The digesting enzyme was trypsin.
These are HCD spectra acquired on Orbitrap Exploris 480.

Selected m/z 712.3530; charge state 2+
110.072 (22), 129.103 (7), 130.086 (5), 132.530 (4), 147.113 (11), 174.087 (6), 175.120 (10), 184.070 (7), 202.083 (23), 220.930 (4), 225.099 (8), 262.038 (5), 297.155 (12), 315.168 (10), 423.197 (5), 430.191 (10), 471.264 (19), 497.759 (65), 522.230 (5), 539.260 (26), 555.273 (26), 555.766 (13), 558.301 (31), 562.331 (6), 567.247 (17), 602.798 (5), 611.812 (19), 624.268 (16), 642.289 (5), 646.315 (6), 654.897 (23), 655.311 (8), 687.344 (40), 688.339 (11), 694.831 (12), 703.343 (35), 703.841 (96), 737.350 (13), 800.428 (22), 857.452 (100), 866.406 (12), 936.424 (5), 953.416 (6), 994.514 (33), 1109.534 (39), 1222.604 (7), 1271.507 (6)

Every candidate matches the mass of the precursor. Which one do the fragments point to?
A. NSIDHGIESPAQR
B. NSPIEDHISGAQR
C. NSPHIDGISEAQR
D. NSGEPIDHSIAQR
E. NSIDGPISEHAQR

NSIDHGIESPAQR, choice A.

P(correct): 99%
Ion assignments:
| m/z | ion |
|---|---|
| 110.07 | immonium H |
| 174.09 | a2 |
| 175.12 | y1 |
| 184.07 | b2-H2O |
| 202.08 | b2 |
| 297.16 | b3-H2O |
| 315.17 | b3 |
| 423.20 | int(IDHG) |
| 430.19 | b4 |
| 471.26 | y4 |
| 497.76 | y9²⁺ |
| 539.26 | a5 |
| 555.27 | y10²⁺ |
| 558.30 | y5 |
| 567.25 | b5 |
| 602.80 | y11-H2O²⁺ |
| 611.81 | y11²⁺ |
| 624.27 | b6 |
| 646.32 | y12-H2O²⁺ |
| 687.34 | y6 |
| 703.34 | precursor-H2O²⁺ |
| 703.84 | precursor-NH3²⁺ |
| 737.35 | b7 |
| 800.43 | y7 |
| 857.45 | y8 |
| 866.41 | b8 |
| 936.42 | b9-NH3 |
| 953.42 | b9 |
| 994.51 | y9 |
| 1109.53 | y10 |
| 1222.60 | y11 |